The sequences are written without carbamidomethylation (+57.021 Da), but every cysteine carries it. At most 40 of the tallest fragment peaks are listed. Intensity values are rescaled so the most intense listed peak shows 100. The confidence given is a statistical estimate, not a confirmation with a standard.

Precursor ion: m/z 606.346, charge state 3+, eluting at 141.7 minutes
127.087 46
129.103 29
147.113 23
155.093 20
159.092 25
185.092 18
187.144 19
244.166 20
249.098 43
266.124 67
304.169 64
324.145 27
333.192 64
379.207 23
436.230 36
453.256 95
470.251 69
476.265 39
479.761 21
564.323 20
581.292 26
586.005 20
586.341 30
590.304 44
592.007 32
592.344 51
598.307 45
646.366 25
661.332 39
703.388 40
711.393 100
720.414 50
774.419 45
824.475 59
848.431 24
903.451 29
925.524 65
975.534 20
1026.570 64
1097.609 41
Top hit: HQGLK(+43.01)LATTILQHWK - 85%; alternatively (+43.01)-HQGLKLATTILQHWK - 15%
Cleavages seen: 12 of 14 | Organism: Homo sapiens | Neutral mass: 1816.016 Da | Order not fixed by the main ion series: H1-Q2, G3-L4
Peak annotations, assuming the first: 129.10: y1-18, 147.11: y1, 159.09: immonium W, 249.10: b2-17, 266.12: b2, 304.17: b5^2, 324.15: internal HW, 333.19: y2, 379.21: internal LQH, 436.23: b4, 470.25: y3, 590.30: b5-17, 598.31: y4, 703.39: b6-17, 711.39: y5, 720.41: b6, 774.42: b7-17, 824.48: y6, 925.52: y7, 975.53: b9-18, 1026.57: y8, 1097.61: y9

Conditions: The specimen is from Homo sapiens. Sample conditions: strain: LoVo. Digestion of the proteins employed trypsin. The peptide ions were fragmented by HCD.